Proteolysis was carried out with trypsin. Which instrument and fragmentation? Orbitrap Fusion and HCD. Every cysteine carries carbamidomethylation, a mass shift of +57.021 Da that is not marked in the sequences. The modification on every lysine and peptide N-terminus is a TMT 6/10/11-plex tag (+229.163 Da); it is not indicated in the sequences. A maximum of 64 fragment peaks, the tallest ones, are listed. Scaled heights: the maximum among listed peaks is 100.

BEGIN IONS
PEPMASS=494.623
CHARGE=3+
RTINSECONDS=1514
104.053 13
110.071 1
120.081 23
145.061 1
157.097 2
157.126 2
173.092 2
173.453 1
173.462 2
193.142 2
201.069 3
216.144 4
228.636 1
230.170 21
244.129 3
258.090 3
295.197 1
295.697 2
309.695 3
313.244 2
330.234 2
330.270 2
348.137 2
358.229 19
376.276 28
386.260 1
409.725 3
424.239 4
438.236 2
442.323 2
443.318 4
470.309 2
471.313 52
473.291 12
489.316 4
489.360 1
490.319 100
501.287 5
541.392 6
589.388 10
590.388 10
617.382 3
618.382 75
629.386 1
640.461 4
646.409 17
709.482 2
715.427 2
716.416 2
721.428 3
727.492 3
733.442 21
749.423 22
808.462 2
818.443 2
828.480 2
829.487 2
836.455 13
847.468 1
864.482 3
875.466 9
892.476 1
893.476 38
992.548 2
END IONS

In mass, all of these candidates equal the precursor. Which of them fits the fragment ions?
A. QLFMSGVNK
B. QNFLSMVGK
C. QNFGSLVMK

QLFMSGVNK, option A.

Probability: 99%
Interpreted peaks:
- 490.319: y2
- 618.382: b3
- 471.313: b2
- 893.476: b6
- 376.276: y1
- 120.081: imm. F
- 749.423: b4
- 230.170: intact tag
- 733.442: y5
- 358.229: b1
- 646.409: y4
- 104.053: imm. M
- 836.455: b5
- 473.291: y2-NH3
- 590.388: a3
- 589.388: y3
- 875.466: b6-H2O
- 443.318: a2
- 721.428: a4
- 864.482: y6
- 244.129: internal SGV
- 716.416: y5-NH3
- 157.097: internal GV
- 330.234: a1
- 818.443: b5-H2O
- 715.427: y5-H2O
- 808.462: a5
- 992.548: b7
- 629.386: y4-NH3
- 295.197: y3^2+
- 145.061: internal SG